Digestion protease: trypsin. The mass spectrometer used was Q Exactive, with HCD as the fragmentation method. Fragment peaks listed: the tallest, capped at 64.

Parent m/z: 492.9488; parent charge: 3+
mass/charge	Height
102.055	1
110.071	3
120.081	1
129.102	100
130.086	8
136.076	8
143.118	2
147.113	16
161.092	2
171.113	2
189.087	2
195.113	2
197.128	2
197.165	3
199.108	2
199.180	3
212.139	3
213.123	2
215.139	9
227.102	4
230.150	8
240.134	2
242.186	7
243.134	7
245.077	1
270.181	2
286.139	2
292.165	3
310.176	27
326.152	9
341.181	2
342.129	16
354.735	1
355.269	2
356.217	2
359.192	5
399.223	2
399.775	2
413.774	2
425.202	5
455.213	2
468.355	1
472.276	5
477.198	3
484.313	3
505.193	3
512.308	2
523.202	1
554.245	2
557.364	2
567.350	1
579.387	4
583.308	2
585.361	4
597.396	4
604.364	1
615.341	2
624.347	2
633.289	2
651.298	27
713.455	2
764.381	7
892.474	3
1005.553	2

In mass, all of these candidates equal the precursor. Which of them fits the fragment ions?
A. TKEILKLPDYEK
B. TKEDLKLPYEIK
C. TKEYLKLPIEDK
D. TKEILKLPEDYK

Answer: D

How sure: very strong, 99%
Peak assignments: [(102.06, "immonium E"), (129.10, "y1-H2O+"), (130.09, "y1-NH3+"), (136.08, "immonium Y"), (147.11, "y1+"), (199.11, "internal PE-CO"), (212.14, "b2-H2O+"), (213.12, "b2-NH3+"), (215.14, "internal EI-CO"), (227.10, "internal PE"), (230.15, "b2+"), (242.19, "internal LK"), (243.13, "internal EI"), (245.08, "internal ED"), (292.17, "y2-H2O+"), (310.18, "y2+"), (326.15, "y5++"), (341.18, "b3-H2O+"), (342.13, "internal PED"), (355.27, "internal ILK"), (356.22, "internal EIL"), (359.19, "b3+"), (413.77, "b7++"), (425.20, "y3+"), (455.21, "internal LPED"), (468.36, "internal ILKL"), (472.28, "b4+"), (484.31, "internal KEIL"), (505.19, "internal PEDY"), (554.25, "y4+"), (557.36, "a5+"), (567.35, "b5-H2O+"), (585.36, "b5+"), (615.34, "y10-H2O++"), (624.35, "y10++"), (633.29, "y5-H2O+"), (651.30, "y5+"), (713.46, "b6+"), (764.38, "y6+"), (892.47, "y7+"), (1005.55, "y8+")]